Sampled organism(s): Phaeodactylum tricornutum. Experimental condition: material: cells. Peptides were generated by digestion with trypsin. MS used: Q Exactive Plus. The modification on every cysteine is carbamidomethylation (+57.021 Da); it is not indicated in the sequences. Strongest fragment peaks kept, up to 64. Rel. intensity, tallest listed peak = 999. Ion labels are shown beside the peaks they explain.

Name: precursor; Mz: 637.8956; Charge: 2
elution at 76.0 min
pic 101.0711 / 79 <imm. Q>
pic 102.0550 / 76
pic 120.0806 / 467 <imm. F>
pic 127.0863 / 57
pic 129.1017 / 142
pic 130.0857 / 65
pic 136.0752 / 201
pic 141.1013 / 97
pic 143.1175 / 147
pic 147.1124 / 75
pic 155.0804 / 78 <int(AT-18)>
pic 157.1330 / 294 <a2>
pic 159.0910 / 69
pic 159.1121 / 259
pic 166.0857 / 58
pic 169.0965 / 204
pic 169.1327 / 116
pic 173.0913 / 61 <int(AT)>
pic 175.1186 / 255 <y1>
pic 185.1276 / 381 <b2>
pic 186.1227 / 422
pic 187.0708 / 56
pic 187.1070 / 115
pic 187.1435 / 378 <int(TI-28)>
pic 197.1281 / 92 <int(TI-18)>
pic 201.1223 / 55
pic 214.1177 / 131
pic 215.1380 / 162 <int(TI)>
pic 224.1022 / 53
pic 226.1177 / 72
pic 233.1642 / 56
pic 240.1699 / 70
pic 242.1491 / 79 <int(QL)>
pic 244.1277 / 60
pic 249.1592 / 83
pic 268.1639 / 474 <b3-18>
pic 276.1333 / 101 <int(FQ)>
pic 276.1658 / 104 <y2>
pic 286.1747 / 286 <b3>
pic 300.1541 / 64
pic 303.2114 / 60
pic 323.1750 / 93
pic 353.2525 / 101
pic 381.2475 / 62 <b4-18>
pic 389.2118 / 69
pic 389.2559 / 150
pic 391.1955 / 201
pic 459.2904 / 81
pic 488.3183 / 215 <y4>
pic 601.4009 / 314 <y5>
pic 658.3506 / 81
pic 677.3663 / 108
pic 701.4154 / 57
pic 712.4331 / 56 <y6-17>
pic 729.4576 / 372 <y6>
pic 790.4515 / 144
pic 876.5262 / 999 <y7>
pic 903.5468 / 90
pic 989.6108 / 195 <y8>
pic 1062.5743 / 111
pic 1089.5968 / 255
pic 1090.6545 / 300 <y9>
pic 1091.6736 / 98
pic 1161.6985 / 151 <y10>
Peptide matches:
1) IATIFQLVLTR 99%
Modified residues: none
Elemental formula: C60H103N15O15
Calculated mass: 1273.7758 Da
Backbone bonds with an ion: 9 of 10
From protein: Importin N-terminal domain-containing protein (PHATRDRAFT_21667, B7G3I0)